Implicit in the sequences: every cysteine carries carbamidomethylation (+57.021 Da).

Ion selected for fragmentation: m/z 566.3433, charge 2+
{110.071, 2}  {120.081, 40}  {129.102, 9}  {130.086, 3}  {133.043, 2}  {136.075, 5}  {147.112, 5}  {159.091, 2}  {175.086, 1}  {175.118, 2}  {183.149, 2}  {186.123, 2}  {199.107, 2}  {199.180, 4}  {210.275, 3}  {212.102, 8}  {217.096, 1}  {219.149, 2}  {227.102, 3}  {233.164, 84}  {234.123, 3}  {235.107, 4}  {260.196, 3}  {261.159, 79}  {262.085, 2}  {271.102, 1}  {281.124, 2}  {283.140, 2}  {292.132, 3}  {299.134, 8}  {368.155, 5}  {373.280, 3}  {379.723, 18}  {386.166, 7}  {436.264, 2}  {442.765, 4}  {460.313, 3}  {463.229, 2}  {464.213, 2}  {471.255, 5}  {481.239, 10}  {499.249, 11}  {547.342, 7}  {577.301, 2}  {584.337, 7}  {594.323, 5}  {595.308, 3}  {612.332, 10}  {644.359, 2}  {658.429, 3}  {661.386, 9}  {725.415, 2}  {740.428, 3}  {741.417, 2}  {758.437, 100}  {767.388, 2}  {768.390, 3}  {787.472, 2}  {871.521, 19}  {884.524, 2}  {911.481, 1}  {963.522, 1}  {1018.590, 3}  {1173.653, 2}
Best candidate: LFIPNSSLLK
Conf.: almost certain
Error: +1.9 ppm; Backbone bonds with an ion: 9 of 9; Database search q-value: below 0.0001; From protein: Hemicentin-1-like (LOC116297261, A0A6P8I0R0); Position in protein: 890-899; Measured neutral mass: 1130.672 Da; Order taken from the database: none
Fragment ions: 147.112 = y1, 260.196 = y2, 373.280 = y3, 460.313 = y4, 547.342 = y5, 661.386 = y6, 758.437 = y7, 379.723 = y7(2+), 871.521 = y8, 436.264 = y8(2+), 1018.590 = y9, 261.159 = b2, 129.102 = y1-18, 130.086 = y1-17, 644.359 = y6-17, 740.428 = y7-18, 741.417 = y7-17, 233.164 = a2, 212.102 = internal PN, 281.124 = internal PNS-18, 299.134 = internal PNS, 386.166 = internal PNSS, 499.249 = internal PNSSL, 612.332 = internal PNSSLL, 120.081 = immonium F

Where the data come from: The sample was obtained from Actinia fragacea. Sample details: material: nematocysts; extract: SDT buffer protein extract, trypsin digest. Digestion: trypsin. These spectra were measured on Q Exactive HF.